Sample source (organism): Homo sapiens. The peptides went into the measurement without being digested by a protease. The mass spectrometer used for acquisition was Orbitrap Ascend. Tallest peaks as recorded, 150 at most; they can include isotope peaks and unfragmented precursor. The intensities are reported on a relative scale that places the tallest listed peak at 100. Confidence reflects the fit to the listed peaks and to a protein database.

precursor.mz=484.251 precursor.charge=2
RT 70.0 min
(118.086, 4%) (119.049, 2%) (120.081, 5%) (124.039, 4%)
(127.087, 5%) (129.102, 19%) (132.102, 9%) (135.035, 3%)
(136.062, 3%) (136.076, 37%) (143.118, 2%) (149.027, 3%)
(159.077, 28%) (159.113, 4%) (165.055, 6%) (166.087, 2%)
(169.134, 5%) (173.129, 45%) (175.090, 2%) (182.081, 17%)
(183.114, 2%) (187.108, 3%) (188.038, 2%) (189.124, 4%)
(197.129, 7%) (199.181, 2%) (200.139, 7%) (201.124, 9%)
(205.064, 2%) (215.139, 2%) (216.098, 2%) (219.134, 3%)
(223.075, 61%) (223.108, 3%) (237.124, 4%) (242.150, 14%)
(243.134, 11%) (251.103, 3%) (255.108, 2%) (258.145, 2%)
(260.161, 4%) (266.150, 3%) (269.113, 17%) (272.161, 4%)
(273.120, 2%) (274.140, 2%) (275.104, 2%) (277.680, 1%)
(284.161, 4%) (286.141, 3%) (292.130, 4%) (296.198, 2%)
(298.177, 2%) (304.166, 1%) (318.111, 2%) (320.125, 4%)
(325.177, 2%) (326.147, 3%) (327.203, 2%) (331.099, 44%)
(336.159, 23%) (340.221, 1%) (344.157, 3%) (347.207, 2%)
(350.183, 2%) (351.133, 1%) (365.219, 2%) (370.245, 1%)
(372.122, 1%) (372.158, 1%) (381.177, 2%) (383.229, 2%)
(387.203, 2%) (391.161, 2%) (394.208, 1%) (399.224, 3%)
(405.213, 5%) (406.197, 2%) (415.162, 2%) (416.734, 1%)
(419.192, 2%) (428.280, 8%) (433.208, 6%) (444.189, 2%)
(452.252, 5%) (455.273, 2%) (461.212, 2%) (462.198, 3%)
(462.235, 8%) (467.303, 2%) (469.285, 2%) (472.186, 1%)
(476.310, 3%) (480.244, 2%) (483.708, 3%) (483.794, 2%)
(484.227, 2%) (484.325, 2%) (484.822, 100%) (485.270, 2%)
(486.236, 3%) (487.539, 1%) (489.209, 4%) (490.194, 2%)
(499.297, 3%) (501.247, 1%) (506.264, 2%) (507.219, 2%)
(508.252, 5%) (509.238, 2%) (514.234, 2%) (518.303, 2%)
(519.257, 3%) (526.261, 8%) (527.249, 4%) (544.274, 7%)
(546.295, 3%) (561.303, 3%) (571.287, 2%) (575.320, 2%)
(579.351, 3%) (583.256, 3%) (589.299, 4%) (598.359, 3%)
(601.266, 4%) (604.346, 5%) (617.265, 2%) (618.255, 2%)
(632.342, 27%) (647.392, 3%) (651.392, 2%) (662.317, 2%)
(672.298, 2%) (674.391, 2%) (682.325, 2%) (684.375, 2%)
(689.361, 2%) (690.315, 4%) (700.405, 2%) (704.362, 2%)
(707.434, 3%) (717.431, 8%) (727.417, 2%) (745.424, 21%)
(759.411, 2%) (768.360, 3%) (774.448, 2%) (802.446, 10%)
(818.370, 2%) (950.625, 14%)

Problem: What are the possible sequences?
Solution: AKFDGILGM(+15.99), 99%

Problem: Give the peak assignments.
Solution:
120.081 → immonium F
159.077 → y2-CH4SO+
183.114 → b2-NH3+
200.139 → b2+
205.064 → y2-H2O+
223.075 → y2+
223.108 → b4-NH3++
272.161 → y3-CH4SO+
286.141 → internal DGI
320.125 → internal FDG
336.159 → y3+
347.207 → b3+
399.224 → internal DGIL
433.208 → internal FDGI
452.252 → parent-CH4SO++
462.235 → b4+
501.247 → b5-H2O+
506.264 → y5+
519.257 → b5+
604.346 → a6+
632.342 → b6+
704.362 → y7-CH4SO+
717.431 → a7+
727.417 → b7-H2O+
745.424 → b7+
768.360 → y7+
774.448 → a8+
802.446 → b8+

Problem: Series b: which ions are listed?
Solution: b2, b3, b4, b5, b6, b7 and b8.

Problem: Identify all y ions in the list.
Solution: y2, y3, y5 and y7.

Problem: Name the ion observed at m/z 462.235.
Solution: Peak m/z 462.235 -> b4+: the first 4 residues (AKFD), charge 1+.